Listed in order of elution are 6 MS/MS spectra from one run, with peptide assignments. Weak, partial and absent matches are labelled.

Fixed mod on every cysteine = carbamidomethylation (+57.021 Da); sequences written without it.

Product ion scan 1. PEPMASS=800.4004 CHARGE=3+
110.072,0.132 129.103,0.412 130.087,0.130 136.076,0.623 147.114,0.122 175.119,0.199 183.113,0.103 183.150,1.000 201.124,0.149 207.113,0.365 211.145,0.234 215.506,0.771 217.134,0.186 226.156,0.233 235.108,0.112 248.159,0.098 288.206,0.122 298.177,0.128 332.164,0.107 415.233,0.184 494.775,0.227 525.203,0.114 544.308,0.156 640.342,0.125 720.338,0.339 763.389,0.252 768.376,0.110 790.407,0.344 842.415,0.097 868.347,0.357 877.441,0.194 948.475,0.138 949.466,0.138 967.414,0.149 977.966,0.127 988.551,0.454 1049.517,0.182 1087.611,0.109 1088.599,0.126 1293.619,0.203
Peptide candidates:
  YAPISGGDHAEVDVPKSQQATTK, 90%
Mass error: +1.2 ppm | Intensity explained: 41% | Protein match: Tenascin (TNC, P24821) | Protein's organism: Homo sapiens | Stretches of unproven order: Y1-A2, S5-G7, D8-D13, P15-K16, S17-T21
What each peak is: 147.114 = y1, 248.159 = y2, 763.389 = y7, 988.551 = y9, 494.775 = y9++, 1087.611 = y10, 544.308 = y10++, 877.441 = y16++, 977.966 = y19++, 235.108 = b2, 332.164 = b3, 129.103 = y1-H2O, 130.087 = y1-NH3, 207.113 = a2, 298.177 = internal PIS, 640.342 = internal PKSQQA, 110.072 = imm H, 136.076 = imm Y

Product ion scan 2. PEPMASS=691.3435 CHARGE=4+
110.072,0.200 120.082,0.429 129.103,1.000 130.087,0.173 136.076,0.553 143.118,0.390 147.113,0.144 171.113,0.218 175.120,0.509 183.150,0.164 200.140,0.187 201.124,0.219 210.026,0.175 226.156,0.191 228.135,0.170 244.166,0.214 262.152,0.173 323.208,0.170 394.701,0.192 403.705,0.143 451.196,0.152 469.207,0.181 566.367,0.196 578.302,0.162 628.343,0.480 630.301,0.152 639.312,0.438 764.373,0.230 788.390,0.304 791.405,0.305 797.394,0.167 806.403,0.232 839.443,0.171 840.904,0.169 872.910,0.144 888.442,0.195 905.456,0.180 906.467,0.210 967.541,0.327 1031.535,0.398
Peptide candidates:
  KDLYANTVLSGGTTM(ox)YPGIADRM(ox)QK, 90%
Mass error: +1.2 ppm | Intensity explained: 41% | Stretches of unproven order: K1-T7, S10-Y16, P17-I19, A20-D21, R22-Q24
What each peak is: 147.113 = y1, 578.302 = y4, 764.373 = y6, 1031.535 = y9, 872.910 = y16++, 806.403 = b7, 403.705 = b7++, 905.456 = b8, 129.103 = y1-H2O, 130.087 = y1-NH3, 840.904 = y16-CH4SO++, 788.390 = b7-H2O, 394.701 = b7-H2O++, 888.442 = b8-NH3, 136.076 = imm Y

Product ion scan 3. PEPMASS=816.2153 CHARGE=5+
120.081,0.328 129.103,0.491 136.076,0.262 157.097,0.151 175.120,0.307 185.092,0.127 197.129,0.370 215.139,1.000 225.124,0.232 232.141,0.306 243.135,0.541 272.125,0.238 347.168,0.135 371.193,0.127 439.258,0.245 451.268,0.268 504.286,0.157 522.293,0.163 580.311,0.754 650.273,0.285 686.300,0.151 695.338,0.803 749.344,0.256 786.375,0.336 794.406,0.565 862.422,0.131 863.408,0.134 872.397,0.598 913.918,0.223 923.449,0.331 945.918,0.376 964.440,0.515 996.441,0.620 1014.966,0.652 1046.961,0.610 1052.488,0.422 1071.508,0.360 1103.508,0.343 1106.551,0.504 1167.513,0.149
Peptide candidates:
  GVDVVVGGHSNTFLYTGNPPSKEVPAGKYPFIVTSDDGR, 90%
Mass error: +3.0 ppm | Intensity explained: 24% | Protein match: 5'-nucleotidase (NT5E, P21589) | Protein's organism: Homo sapiens | Stretches of unproven order: G1-V2, V5-Y29, P30-F31, T34-D36
What each peak is: 175.120 = y1, 232.141 = y2, 347.168 = y3, 650.273 = y6, 749.344 = y7, 862.422 = y8, 1106.551 = y10, 157.097 = b2, 272.125 = b3, 371.193 = b4, 129.103 = a2, 120.081 = imm F, 136.076 = imm Y

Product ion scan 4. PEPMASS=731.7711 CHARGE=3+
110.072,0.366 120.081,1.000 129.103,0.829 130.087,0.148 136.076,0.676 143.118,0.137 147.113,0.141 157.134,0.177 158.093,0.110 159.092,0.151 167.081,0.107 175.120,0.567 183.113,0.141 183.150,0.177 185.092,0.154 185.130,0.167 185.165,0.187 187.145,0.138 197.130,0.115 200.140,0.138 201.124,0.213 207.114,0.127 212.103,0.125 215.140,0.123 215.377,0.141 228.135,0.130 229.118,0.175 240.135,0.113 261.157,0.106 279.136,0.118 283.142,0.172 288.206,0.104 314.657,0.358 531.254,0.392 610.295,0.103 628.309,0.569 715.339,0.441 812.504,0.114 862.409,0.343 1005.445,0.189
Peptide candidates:
  SRQLLLTPNAVVIVEDAKVK, 60%
  LSDLQPQIERLKIQSIALK, 5%
What each peak is for the leading candidate: 147.113 = y1, 812.504 = b7, 129.103 = y1-H2O, 130.087 = y1-NH3

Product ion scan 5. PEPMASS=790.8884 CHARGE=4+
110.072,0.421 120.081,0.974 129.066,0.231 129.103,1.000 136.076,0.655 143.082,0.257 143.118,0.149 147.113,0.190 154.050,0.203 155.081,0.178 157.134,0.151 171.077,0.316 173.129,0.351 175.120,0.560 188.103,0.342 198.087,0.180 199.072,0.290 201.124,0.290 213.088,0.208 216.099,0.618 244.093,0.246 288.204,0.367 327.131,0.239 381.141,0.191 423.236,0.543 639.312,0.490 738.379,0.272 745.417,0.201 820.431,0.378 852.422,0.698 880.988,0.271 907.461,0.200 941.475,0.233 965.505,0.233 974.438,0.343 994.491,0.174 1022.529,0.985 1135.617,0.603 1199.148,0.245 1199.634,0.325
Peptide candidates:
  NTDQASM(ox)PDNTAAQKVSHLLGINVTDFTR, 90%
Mass error: -0.3 ppm | Intensity explained: 59% | Protein match: Myosin-9 (MYH9, P35579) | Protein's organism: Homo sapiens | Stretches of unproven order: N1-T2, D3-L19, T25-D26, F27-T28
What each peak is: 175.120 = y1, 423.236 = y3, 639.312 = y5, 738.379 = y6, 852.422 = y7, 965.505 = y8, 1022.529 = y9, 1135.617 = y10, 216.099 = b2, 198.087 = b2-H2O, 199.072 = b2-NH3, 188.103 = a2, 143.082 = internal AA, 173.129 = internal VT-CO, 201.124 = internal VT, 213.088 = internal PD, 244.093 = internal DQ, 327.131 = internal PDN, 110.072 = imm H, 120.081 = imm F

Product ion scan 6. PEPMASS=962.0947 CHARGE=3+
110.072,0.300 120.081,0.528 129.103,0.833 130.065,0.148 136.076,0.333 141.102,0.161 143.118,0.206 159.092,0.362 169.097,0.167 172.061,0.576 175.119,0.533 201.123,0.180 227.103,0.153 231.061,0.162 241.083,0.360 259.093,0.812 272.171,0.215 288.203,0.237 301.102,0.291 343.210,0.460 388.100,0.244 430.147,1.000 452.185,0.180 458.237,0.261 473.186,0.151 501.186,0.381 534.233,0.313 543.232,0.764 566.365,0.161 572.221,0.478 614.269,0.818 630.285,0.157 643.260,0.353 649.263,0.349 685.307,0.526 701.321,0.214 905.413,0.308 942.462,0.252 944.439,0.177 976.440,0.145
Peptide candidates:
  MDDDIAALVVDNGSGM(ox)CKAGFAGDDAPR, 85%
Mass error: +5.2 ppm | Intensity explained: 20% | Protein match: Actin, cytoplasmic 1 (ACTB, P60709) | Protein's organism: Homo sapiens | Stretches of unproven order: M1-V9, V10-A19, G20-F21, G23-D24
What each peak is: 175.119 = y1, 272.171 = y2, 343.210 = y3, 458.237 = y4, 630.285 = y6, 701.321 = y7, 905.413 = y9, 944.439 = b9, 120.081 = imm F

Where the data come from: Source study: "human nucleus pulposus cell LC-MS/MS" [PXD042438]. Sample organism: Homo sapiens. Human nucleus pulposus cells were used to immunoprecipitate endogenous TFEB in order to identify TFEB-binding proteins and check TFEB lysine methylation status in the context of intervertebral disc degeneration. The single deposited run is a processed search result of the TFEB co-immunoprecipitate. Sample details: material: nucleus pulposus cells; extract: co-immunoprecipitate, SDS-PAGE in-gel digest. Peptides were produced with trypsin as the protease. Acquisition details: instrument Q Exactive, fragmentation HCD.